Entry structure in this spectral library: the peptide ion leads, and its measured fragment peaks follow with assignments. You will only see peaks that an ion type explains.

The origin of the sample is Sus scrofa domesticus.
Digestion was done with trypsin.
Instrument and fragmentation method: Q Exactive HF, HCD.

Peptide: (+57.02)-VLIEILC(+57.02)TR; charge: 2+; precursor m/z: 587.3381
- 84.045 | 2 [immonium E-H2O]
- 86.097 | 26 [immonium L/I]
- 102.056 | 2 [immonium E]
- 129.102 | 100 [a1+]
- 158.093 | 1 [y1-NH3+]
- 175.119 | 7 [y1+]
- 199.180 | 4 [int LI-CO]
- 215.139 | 3 [int IE-CO]
- 227.176 | 2 [int LI]
- 242.186 | 74 [a2+]
- 243.134 | 6 [int IE]
- 259.139 | 2 [y2-NH3+]
- 270.181 | 25 [b2+]
- 274.123 | 1 [int LC(+57.02)]
- 276.167 | 2 [y2+]
- 356.219 | 4 [int LIE]
- 383.267 | 3 [b3+]
- 419.172 | 4 [y3-NH3+]
- 436.197 | 5 [y3+]
- 512.306 | 2 [b4+]
- 532.255 | 2 [y4-NH3+]
- 549.282 | 7 [y4+]
- 662.367 | 14 [y5+]
- 773.395 | 2 [y6-H2O+]
- 774.386 | 1 [y6-NH3+]
- 791.408 | 25 [y6+]
- 904.492 | 45 [y7+]
- 1017.579 | 10 [y8+]
ID confidence: 0.85

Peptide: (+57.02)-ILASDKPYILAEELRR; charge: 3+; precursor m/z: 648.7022
- 136.076 | 6 [immonium Y]
- 143.118 | 100 [a1+]
- 175.119 | 17 [y1+]
- 185.129 | 3 [int LA]
- 233.129 | 3 [int PY-CO]
- 244.129 | 5 [int DK]
- 256.202 | 59 [a2+]
- 261.124 | 2 [int PY]
- 284.197 | 14 [b2+]
- 355.233 | 4 [b3+]
- 374.206 | 3 [int PYI]
- 444.308 | 3 [y3+]
- 554.308 | 3 [y14+++]
- 554.640 | 4 [y14+++ isotope]
- 573.347 | 3 [y4+]
- 592.004 | 3 [y15+++]
- 630.359 | 21 [y10++]
- 685.405 | 3 [y11-H2O++]
- 685.898 | 6 [y11-NH3++]
- 694.406 | 58 [y11++]
- 702.386 | 2 [y5+]
- 751.919 | 7 [y12++]
- 773.426 | 4 [y6+]
- 786.928 | 3 [y13-NH3++]
- 795.435 | 23 [y13++]
- 821.950 | 5 [y14-H2O++]
- 822.450 | 10 [y14-H2O++ isotope]
- 830.954 | 85 [y14++]
- 869.482 | 4 [y7-NH3+]
- 878.490 | 2 [y15-H2O++]
- 878.988 | 4 [y15-NH3++]
- 886.508 | 6 [y7+]
- 887.497 | 38 [y15++]
- 982.568 | 2 [y8-NH3+]
- 1259.713 | 9 [y10+]
ID confidence: 0.85